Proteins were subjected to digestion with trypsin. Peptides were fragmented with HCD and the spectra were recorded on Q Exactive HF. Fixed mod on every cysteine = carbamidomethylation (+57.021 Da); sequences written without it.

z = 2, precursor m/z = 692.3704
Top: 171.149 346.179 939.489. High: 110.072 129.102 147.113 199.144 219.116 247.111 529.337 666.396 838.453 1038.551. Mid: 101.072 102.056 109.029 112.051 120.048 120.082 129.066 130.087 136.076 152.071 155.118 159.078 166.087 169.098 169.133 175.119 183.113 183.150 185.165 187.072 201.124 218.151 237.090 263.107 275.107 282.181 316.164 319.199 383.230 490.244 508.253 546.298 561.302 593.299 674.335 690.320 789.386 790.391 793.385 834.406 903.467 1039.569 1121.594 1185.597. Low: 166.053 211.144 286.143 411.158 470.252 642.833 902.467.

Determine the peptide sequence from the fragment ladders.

Precursor at m/z 692.3704 and 2+, hence neutral mass 1382.726 Da.

y fragments, read from the C-terminus, starting with one water and one proton (19.018):
y1 147.113: +128.095 = K
y2 218.151: +71.038 = A
y3 319.199: +101.048 = T
y5 529.337: +210.138 = perhaps L/I + P (order unknown)
y6 666.396: +137.059 = H
y8 838.453: +172.057 = perhaps D + G (order unknown)
y9 939.489: +101.036 = T
y10 1038.551: +99.062 = V
y11 1185.597: +147.046 = M(+15.99)
Going from the last y ion to the whole peptide (MH+): 198.14 = perhaps V + V

Beginning at a proton (1.007), read the b ions from the N-terminus:
b2 199.144: +198.137 = perhaps V + V
b3 346.179: +147.035 = M(+15.99)
b5 546.298: +200.119 = perhaps L/I + S, or T + V (order unknown)

That gives <gap 198.137>M[Oxidation]VT<gap 172.057>H<gap 210.138>TAK; these steps do not settle the rest.

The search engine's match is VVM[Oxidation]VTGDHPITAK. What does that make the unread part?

198.137 Da is VV, whose residues add up to 198.137.
172.057 Da is GD, whose residues add up to 172.048.
210.138 Da is PI, whose residues add up to 210.137.
Whole peptide: calculated 1382.723 Da, measured 1382.726.

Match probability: 0.99
Annotation: b(3)+ = 346.179; a(2)+ = 171.149; y(9)+ = 939.489; b(2)+ = 199.144; y(5)+ = 529.337; internal VM[Oxidation]-CO = 219.116; y(1)+ = 147.113; y(10)+ = 1038.551; internal VM[Oxidation] = 247.111; y(8)+ = 838.453; imm. H = 110.072; y(1)-H2O+ = 129.102; y(6)+ = 666.396; y(11)++ = 593.299; y(3)+ = 319.199; y(1)-NH3+ = 130.087; y(11)-CH4SO++ = 561.302; y(11)-CH4SO+ = 1121.594; y(2)+ = 218.151; y(11)+ = 1185.597; internal PI-CO = 183.150; b(3)-CH4SO+ = 282.181; internal PITA = 383.230; b(5)+ = 546.298; internal TG = 159.078; y(2)-NH3+ = 201.124; internal PI = 211.144; y(9)++ = 470.252; y(12)++ = 642.833